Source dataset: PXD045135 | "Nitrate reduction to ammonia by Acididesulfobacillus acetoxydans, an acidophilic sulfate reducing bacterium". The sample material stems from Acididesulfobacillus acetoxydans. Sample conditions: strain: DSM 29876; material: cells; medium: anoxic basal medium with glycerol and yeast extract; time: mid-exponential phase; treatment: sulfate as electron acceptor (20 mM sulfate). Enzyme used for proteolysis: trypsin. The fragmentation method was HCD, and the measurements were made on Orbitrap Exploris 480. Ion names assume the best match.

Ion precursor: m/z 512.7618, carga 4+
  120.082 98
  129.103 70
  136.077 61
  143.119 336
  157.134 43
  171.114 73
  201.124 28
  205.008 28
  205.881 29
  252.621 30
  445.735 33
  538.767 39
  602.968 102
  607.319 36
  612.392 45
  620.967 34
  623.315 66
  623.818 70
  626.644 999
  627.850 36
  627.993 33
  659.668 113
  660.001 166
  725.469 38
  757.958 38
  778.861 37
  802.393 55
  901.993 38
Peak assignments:
802.393: y6
623.315: y9++ +TRW
602.968: y13+++
626.644: y14+++ +A
659.668: y15+++ +V
171.114: b2 +AV
623.818: b10++
143.119: a2
120.082: imm. F
136.077: imm. Y
660.001: y15+++ M+1
Assignment: AVAFREETRWPGYYFR
ID confidence: probable, 90%
Close rivals: none found
Modifications: none | Error: +5.7 ppm | Share of listed intensity explained: 77% | Bonds covered: 5 of 15 | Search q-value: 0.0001 | Protein match: Adenylyl-sulfate reductase (DEACI_0465, A0A8S0XAH9) | Stretches of unproven order: F4-E7, T8-W10, P11-R16